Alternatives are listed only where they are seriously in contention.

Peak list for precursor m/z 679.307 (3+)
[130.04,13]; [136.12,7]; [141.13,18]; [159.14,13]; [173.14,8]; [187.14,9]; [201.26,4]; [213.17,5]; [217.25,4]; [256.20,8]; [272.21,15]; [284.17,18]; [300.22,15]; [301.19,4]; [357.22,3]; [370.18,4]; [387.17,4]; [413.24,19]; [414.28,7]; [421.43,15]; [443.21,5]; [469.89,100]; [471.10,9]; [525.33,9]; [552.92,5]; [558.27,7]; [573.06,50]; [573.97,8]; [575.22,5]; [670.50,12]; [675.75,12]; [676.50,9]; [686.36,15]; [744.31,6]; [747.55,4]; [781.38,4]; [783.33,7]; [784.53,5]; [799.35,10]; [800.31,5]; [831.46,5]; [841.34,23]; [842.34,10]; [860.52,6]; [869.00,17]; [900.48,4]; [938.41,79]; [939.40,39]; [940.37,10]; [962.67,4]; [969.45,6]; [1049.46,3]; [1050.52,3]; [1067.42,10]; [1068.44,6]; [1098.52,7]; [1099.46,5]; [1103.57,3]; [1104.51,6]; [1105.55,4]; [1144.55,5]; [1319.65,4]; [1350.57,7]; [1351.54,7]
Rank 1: LWGSGGQPWEPPADDMHR
Match confidence: 0.99
PTMs: none
Molecular formula: C90H126N26O27S
Monoisotopic mass: 2034.9006 Da
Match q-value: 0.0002
Protein match: Spermatogenesis-associated protein 2-like protein (Spata2l, Q8BNN1)
Position in protein: 269-286
Observed mass: 2034.899 Da
Residues whose order the peaks leave open: L1-W2, S4-Q7, A13-D15, M16-R18
Peak labels: 443.21 y(3)+, 744.31 y(6)+, 841.34 y(7)+, 421.43 y(7)++, 938.41 y(8)+, 469.89 y(8)++, 1067.42 y(9)+, 1350.57 y(11)+, 675.75 y(11)++, 869.00 y(16)++, 300.22 b(2)+, 357.22 b(3)+, 686.36 b(7)+, 783.33 b(8)+, 969.45 b(9)+, 1098.52 b(10)+, 1049.46 y(9)-H2O+, 525.33 y(9)-H2O++, 831.46 y(15)-H2O++, 272.21 a(2)+, 159.14 imm. W, 842.34 y(7)+ iso1, 939.40 y(8)+ iso1, 1068.44 y(9)+ iso1, 1099.46 b(10)+ iso1, 1351.54 y(11)+ iso1

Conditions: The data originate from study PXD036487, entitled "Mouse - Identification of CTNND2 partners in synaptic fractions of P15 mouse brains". Species of origin: Mus musculus. Sample details: strain: Swiss; material: brain synaptic membrane fraction; time: postnatal day 15. Protease used: trypsin. Instrument: Orbitrap Fusion; fragmentation: HCD. Fragment masses are of low resolution, good to about 0.5 m/z.